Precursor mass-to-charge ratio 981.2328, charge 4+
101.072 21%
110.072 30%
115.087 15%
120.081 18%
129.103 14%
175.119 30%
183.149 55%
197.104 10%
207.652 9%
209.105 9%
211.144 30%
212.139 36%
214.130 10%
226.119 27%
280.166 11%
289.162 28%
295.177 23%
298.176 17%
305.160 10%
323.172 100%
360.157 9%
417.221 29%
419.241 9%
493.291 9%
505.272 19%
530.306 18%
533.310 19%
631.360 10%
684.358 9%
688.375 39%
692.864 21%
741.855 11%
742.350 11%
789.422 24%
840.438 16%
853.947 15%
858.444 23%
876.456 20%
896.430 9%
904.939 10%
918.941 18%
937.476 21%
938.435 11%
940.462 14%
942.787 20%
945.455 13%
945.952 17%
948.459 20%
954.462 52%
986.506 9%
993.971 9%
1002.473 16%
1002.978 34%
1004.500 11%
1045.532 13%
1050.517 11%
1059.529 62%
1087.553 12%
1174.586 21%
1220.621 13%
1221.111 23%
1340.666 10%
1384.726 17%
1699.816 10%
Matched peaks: y1 +R (175.119), y2 +N (289.162), y3 +Q (417.221), y4 +L (530.306), y5 +T (631.360), y6 +G (688.375), y7 +T (789.422), y8 +S (876.456), y13^2 (741.855), b2 +GR (214.130), b13 (1340.666), b16 +MLD (1699.816), b17^2 +H (918.941), b18^2 +A (954.462), b19^2 +P (1002.978), b20^2 +L (1059.529), b23^2 +PPQ (1220.621), y8-18 (858.444), y9-18 (986.506), y10-98 (1087.553), y11-98 (1174.586), y13-98 (1384.726), y13-98^2 (692.864), y16-98^2 (853.947), b2-17 (197.104), b5-18 (493.291), b18-18^2 (945.455), b18-17^2 (945.952), b19-18^2 (993.971), b20-18^2 (1050.517), int. PI-28 (183.149), int. HA (209.105), int. PI (211.144), int. PQ (226.119), int. PIS-18 (280.166), int. PIS (298.176), int. PPQ (323.172), int. PFD (360.157), int. HAPL (419.241), int. PLPPQ (533.310), Q immonium (101.072), H immonium (110.072), F immonium (120.081), y13^2 iso1 (742.350)
First choice: GRPISPASTNPFDMLDHAPLPPQPLST(ph)QSTGTLQNR
Match confidence: likely
Next best: GRPISPASTNPFDMLDHAPLPPQPLS(ph)TQSTGTLQNR - long shot; GRPISPASTNPFDMLDHAPLPPQPLSTQS(ph)TGTLQNR - long shot
Source protein: UBA domain-containing protein 3 (NCU01150, Q1K754)
Position in protein: 284-319
Organism: Neurospora crassa
Measured neutral mass: 3920.902 Da

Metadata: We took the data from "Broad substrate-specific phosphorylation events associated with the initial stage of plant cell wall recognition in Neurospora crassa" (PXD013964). Taxonomy: Neurospora crassa. Mycelia lysed, reduced, alkylated, trypsin digested, C18 desalted; 200 µg peptides enriched for phosphopeptides by Fe3+-NTA IMAC; label-free LC-MS/MS on Q Exactive (HF) for global and phospho-proteome. Sample conditions: strain: FGSC 2489; genotype: wild type; medium: Vogel's salts, pre-grown on 2% sucrose; treatment: glucomannodextrins; dose: 2 mM; time: 2 minute; extract: IMAC phosphopeptide enrichment. Digestion enzyme: trypsin.